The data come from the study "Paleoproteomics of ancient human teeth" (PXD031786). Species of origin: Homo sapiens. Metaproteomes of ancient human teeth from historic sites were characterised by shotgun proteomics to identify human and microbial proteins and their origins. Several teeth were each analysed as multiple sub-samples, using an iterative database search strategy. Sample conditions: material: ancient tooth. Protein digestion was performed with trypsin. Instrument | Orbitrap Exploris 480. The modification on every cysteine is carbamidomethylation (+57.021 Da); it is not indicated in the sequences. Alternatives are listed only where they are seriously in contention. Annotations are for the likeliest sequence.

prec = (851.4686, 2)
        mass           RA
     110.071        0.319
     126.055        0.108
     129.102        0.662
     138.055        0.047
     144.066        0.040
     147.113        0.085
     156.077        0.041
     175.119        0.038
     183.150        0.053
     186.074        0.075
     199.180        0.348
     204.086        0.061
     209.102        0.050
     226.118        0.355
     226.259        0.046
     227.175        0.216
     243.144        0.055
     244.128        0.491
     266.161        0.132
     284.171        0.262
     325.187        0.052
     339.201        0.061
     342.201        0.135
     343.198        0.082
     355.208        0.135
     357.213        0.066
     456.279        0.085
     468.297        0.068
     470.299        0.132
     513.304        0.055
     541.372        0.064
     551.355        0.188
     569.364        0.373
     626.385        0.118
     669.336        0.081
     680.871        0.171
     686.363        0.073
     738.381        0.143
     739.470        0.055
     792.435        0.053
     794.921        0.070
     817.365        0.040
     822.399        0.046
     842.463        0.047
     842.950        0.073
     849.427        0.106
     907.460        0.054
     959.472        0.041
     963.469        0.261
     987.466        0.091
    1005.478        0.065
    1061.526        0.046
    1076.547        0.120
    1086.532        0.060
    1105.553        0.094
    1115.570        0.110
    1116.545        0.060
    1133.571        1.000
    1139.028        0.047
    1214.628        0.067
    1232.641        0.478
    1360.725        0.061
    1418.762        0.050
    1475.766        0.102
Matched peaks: [(147.113, "y1"), (284.171, "y2"), (355.208, "y3"), (468.297, "y4"), (686.363, "y5"), (849.427, "y6"), (963.469, "y7"), (1076.547, "y8"), (1133.571, "y9"), (1232.641, "y10"), (1360.725, "y11"), (680.871, "y11++"), (1475.766, "y12"), (738.381, "y12++"), (794.921, "y13++"), (227.175, "b2"), (342.201, "b3"), (470.299, "b4"), (569.364, "b5"), (626.385, "b6"), (739.470, "b7"), (1418.762, "b12"), (129.102, "y1-H2O"), (266.161, "y2-H2O"), (669.336, "y5-NH3"), (1116.545, "y9-NH3"), (551.355, "b5-H2O"), (199.180, "a2"), (541.372, "a5"), (842.463, "precursor-H2O++"), (842.950, "precursor-NH3++"), (209.102, "internal-AH"), (244.128, "internal-DK"), (343.198, "internal-DKV"), (357.213, "internal-LDK"), (456.279, "internal-LDKV"), (110.071, "H immonium")]
Call: ILDKVGINYW(diox)LAHK
Match probability: 90%
Monoisotopic mass: 1700.9250 Da; Intensity explained: 79%; Cleavages seen: 13 of 13; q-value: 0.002; Protein match: Alpha-lactalbumin (LALBA, P00711); Residues: 114-127; Measured neutral mass: 1700.923 Da; Order not fixed by the main ion series: none